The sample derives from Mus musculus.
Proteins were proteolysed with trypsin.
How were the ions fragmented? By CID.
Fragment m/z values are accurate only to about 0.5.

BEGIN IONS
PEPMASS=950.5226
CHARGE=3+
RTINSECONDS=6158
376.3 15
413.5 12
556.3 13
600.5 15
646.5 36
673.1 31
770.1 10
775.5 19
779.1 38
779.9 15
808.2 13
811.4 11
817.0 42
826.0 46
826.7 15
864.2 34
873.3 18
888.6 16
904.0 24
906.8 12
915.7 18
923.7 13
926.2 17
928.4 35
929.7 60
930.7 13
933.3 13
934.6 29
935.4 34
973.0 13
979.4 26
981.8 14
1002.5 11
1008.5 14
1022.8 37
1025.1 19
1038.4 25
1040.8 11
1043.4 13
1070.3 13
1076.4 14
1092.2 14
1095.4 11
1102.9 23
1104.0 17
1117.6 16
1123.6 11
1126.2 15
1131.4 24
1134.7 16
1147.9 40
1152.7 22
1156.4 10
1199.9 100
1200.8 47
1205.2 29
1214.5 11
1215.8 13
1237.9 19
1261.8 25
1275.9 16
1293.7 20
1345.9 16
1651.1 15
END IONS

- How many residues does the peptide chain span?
  Number of residues: 22.

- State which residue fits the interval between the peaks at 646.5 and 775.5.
  With a residue mass of 129.0, glutamate (E) matches the gap of 129.0.

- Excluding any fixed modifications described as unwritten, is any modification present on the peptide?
  Yes. Reportable: a TMT 6/10/11-plex tag on K13 and a TMT 6/10/11-plex tag on K22.

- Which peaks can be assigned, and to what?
  376.3: y1; 646.5: y4; 775.5: y5; 888.6: y6; 1199.9: y9; 600.5: y9++; 779.1: y10++; 864.2: y12++; 928.4: y13++; 979.4: y14++; 1022.8: y15++; 1147.9: y17++; 1205.2: y18++; 1261.8: y19++; 556.3: b5; 1123.6: b10; 1293.7: b12; 826.0: b13++; 981.8: b16++; 1038.4: b17++; 1131.4: b19++; 1237.9: b21++; 817.0: b13-H2O++; 1102.9: b18++ or y8; 1200.8: y9 13C

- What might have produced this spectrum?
  TPEIDSYSTEGLK[TMT6plex]PTLLEGNVK[TMT6plex] (99%)

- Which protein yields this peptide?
  ATP-dependent translocase ABCB1 (Abcb1b, P06795), residues 1013 to 1034.

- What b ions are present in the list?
  b5, b10, b12, b13, b16, b17, b19 and b21.

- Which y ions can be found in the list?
  y1, y4, y5, y6, y9, y10, y12, y13, y14, y15, y17, y18 and y19.

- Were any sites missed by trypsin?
  No site was missed.